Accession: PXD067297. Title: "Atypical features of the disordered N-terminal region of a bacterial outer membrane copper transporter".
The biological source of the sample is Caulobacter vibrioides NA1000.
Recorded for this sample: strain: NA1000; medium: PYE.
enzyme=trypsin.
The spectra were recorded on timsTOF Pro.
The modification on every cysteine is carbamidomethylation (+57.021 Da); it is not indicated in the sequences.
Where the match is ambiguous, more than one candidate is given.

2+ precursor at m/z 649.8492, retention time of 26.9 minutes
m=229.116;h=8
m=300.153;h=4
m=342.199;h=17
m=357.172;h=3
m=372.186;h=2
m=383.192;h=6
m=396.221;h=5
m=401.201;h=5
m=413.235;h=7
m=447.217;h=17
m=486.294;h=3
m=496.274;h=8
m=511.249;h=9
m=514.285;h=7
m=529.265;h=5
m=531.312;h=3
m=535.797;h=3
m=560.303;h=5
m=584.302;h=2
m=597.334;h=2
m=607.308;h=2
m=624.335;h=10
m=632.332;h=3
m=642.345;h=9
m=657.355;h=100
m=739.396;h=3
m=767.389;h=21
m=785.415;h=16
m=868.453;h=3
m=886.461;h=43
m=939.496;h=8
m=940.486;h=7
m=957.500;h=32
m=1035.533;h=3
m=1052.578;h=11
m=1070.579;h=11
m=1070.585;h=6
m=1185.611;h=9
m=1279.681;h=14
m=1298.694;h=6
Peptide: IDLATQPIGQDK
Chance of being right: 0.99
PTMs: none
Backbone bonds with an ion: 8 of 11
Protein: Aconitate hydratase (acnA, A0A0H3CE29)
Organism: Caulobacter vibrioides
Precursor neutral mass: 1297.684 Da
Marked peaks: 229.116 b2, 300.153 int DLA, 342.199 b3, 372.186 y3-H2O, 396.221 int QPIG, 401.201 int DLAT, 413.235 b4, 447.217 y4, 486.294 a5, 496.274 b5-H2O, 511.249 int PIGQD, 514.285 b5, 535.797 y10++, 560.303 y5, 584.302 y11-H2O++, 624.335 b6-H2O, 642.345 b6, 657.355 y6, 739.396 b7, 785.415 y7, 868.453 y8-H2O, 886.461 y8, 939.496 y9-H2O, 957.500 y9, 1052.578 y10-H2O, 1070.585 y10, 1185.611 y11, 1298.694 precursor